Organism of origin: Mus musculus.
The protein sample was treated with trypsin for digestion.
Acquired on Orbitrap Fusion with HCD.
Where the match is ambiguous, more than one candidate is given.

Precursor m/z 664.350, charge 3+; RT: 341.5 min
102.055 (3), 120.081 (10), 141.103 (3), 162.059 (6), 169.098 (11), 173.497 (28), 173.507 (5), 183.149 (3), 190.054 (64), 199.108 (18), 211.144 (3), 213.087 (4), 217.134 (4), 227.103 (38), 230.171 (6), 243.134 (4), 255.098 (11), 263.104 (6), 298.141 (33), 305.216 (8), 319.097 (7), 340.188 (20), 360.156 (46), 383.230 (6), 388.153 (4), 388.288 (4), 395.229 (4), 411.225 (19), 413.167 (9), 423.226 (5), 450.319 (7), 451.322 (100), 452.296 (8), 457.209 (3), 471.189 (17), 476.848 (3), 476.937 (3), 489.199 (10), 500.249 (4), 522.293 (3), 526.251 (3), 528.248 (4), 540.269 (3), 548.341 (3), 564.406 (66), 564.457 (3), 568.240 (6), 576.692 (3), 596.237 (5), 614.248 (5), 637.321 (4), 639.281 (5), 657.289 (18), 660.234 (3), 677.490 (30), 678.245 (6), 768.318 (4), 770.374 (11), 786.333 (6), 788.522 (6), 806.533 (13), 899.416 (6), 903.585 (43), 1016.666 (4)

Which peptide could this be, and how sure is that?
[Acetyl]-M[Oxidation]EPFDPAELPELLK[TMTpro] (very high, 99%)

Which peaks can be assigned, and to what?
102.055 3 immonium E
120.081 10 immonium F
141.103 3 internal PA-28
162.059 6 a1
169.098 11 internal PA
173.497 28 ?
173.507 5 ?
183.149 3 internal LP-28
190.054 64 b1
199.108 18 internal EP-28
211.144 3 internal LP
213.087 4 internal DP
217.134 4 ?
227.103 38 internal EP
230.171 6 ?
243.134 4 internal EL
255.098 11 b2-64
263.104 6 internal FD
298.141 33 internal PAE
305.216 8 tag ion
319.097 7 b2
340.188 20 internal ELP
360.156 46 internal PFD
383.230 6 ?
388.153 4 a3
388.288 4 ?
395.229 4 ?
411.225 19 internal PAEL
413.167 9 internal DPAE
423.226 5 ?
450.319 7 ?
451.322 100 y1
452.296 8 y5^2
457.209 3 internal PFDP
471.189 17 ?
476.848 3 ?
476.937 3 ?
489.199 10 internal EPFD
500.249 4 ?
522.293 3 ?
526.251 3 ?
528.248 4 internal PFDPA
540.269 3 ?
548.341 3 ?
564.406 66 y2
564.457 3 ?
568.240 6 ?
576.692 3 ?
596.237 5 ?
614.248 5 b5-64
637.321 4 internal PAELPE
639.281 5 ?
657.289 18 internal PFDPAE
660.234 3 b5-18
677.490 30 y3
678.245 6 b5
768.318 4 ?
770.374 11 ?
786.333 6 ?
788.522 6 y4-18
806.533 13 y4
899.416 6 ?
903.585 43 y5
1016.666 4 y6